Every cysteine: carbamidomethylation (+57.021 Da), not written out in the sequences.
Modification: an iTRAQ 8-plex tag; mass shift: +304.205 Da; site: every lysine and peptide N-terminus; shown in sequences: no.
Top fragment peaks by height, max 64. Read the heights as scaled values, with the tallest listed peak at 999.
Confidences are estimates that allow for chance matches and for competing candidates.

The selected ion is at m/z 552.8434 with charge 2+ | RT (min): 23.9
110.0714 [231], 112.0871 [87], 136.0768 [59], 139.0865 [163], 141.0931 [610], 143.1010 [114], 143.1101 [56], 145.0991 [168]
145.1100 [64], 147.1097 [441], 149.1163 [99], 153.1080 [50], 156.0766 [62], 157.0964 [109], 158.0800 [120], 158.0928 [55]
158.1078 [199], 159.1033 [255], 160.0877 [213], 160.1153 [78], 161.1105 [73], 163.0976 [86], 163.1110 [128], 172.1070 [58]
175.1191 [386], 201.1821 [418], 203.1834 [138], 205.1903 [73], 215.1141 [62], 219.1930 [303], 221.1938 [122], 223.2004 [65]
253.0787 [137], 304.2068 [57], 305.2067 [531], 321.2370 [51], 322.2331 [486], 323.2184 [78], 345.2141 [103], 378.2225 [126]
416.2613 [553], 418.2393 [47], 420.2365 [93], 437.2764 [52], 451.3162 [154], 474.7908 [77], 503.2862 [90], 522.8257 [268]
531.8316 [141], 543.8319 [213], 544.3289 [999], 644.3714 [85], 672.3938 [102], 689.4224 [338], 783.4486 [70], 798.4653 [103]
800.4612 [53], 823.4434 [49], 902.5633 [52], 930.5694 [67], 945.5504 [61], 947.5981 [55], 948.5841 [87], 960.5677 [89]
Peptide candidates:
1. RLDIAGR	25%
2. RLDLAGR	25%
3. RIDLAGR	25%
The sequence fits with Ile and with Leu.
Marked peaks, assuming the first:
544.33  precursor-NH3++
416.26  y4
175.12  y1
689.42  b3
543.83  precursor-H2O++
672.39  b3-NH3
112.09  imm. R-NH3
644.37  y6
930.57  b6
215.11  y2-NH3
158.09  y1-NH3
437.28  b5++

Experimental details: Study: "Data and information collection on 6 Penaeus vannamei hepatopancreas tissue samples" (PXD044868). Origin (species): Penaeus vannamei. Conditions of this sample: material: hepatopancreas; treatment: white spot syndrome virus infection; time: 12 h post infection. Proteolytic enzyme: trypsin. Measured on Q Exactive HF.